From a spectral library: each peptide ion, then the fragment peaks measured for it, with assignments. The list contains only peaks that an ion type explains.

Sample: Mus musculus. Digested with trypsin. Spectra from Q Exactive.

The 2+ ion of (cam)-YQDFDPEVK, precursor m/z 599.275
m/z 193.097 intensiteit 100 [a1+] / m/z 472.277 intensiteit 67 [y4+] / m/z 849.398 intensiteit 35 [y7+] / m/z 136.075 intensiteit 23 [immonium Y] / m/z 246.181 intensiteit 22 [y2+] / m/z 227.102 intensiteit 17 [int(PE)] / m/z 960.429 intensiteit 15 [y8-NH3+] / m/z 326.171 intensiteit 12 [int(PEV)] / m/z 349.150 intensiteit 11 [b2+] / m/z 734.372 intensiteit 10 [y6+] /
m/z 147.113 intensiteit 9 [y1+] / m/z 977.455 intensiteit 8 [y8+] / m/z 129.102 intensiteit 7 [y1-H2O+] / m/z 464.177 intensiteit 7 [b3+] / m/z 726.271 intensiteit 6 [b5+] / m/z 120.081 intensiteit 6 [immonium F] / m/z 130.086 intensiteit 5 [y1-NH3+] / m/z 959.444 intensiteit 4 [y8-H2O+] / m/z 587.302 intensiteit 4 [y5+] / m/z 342.129 intensiteit 3 [int(DPE)]
Confidence in the match: 85%